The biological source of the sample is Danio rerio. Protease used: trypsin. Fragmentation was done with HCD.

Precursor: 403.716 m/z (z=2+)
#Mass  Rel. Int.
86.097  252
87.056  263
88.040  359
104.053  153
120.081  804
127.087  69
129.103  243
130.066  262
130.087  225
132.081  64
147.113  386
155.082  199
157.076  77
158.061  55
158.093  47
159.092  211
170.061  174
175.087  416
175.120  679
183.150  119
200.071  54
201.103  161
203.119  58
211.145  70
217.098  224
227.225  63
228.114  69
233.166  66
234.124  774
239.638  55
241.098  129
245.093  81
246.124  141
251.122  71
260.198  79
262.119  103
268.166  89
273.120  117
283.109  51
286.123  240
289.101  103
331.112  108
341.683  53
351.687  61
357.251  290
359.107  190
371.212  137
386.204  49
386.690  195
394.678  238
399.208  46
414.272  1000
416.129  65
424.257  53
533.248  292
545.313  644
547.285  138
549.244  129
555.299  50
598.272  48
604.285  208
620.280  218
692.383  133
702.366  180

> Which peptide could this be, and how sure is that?
NFMGPLK
Estimated confidence: near certain, 99%

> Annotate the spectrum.
m/z 86.097: imm(L/I)
m/z 87.056: a1
m/z 104.053: imm(M)
m/z 120.081: imm(F)
m/z 127.087: int(GP-28)
m/z 129.103: y1-18
m/z 130.087: y1-17
m/z 147.113: y1
m/z 155.082: int(GP)
m/z 183.150: int(PL-28)
m/z 211.145: int(PL)
m/z 234.124: a2
m/z 245.093: b2-17
m/z 260.198: y2
m/z 262.119: b2
m/z 268.166: int(GPL)
m/z 286.123: int(MGP)
m/z 357.251: y3
m/z 399.208: int(MGPL)
m/z 414.272: y4
m/z 545.313: y5
m/z 692.383: y6

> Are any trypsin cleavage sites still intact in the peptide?
Zero missed sites.

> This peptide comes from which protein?
Large ribosomal subunit protein uL3 (rpl3, A0A2R8Q924), residues 387 to 393.

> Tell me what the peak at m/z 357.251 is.
mz=357.251; ion=y3; description=the last 3 residues (PLK), charge 1+

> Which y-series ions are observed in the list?
y1, y2, y3, y4, y5 and y6.